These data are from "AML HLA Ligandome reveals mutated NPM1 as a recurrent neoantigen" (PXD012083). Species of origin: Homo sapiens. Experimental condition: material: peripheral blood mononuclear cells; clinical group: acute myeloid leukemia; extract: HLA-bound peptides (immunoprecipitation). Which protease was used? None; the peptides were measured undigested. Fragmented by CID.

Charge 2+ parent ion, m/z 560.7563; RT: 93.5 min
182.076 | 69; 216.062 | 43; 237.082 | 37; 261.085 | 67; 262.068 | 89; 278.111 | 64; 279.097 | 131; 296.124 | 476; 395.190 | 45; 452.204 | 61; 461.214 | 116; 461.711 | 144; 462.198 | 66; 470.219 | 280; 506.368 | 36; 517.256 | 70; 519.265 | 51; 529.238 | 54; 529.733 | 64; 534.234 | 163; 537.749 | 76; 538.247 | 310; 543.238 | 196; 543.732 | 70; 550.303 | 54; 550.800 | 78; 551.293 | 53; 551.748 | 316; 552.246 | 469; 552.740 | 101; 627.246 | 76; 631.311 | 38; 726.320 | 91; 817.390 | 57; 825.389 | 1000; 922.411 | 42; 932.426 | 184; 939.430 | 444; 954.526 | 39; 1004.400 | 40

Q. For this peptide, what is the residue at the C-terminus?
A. The residue is tyrosine (Y).

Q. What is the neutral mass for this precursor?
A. Taking the proton mass 1.00728 off the m/z and then multiplying by 2 gives 1119.498 Da.

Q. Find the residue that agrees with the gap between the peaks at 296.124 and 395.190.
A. The separation is 99.066, consistent with valine (V) at residue mass 99.068.

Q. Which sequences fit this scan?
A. STDWHVVNY
Chance of being right: 99%

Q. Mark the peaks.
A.
* 296.124 = y2
* 395.190 = y3
* 631.311 = y5
* 817.390 = y6
* 932.426 = y7
* 627.246 = b5
* 726.320 = b6
* 825.389 = b7
* 939.430 = b8
* 470.219 = b8 2+
* 278.111 = y2-H2O
* 279.097 = y2-NH3
* 922.411 = b8-NH3
* 461.214 = b8-H2O 2+
* 461.711 = b8-NH3 2+
* 551.748 = p-H2O 2+
* 552.246 = p-NH3 2+

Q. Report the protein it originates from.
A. Dedicator of cytokinesis protein 11 (DOCK11, Q5JSL3), residues 109 to 117.

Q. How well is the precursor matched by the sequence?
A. Error in ppm: -0.4 (calculated m/z 560.7565).

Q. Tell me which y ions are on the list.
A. y2, y3, y5, y6 and y7.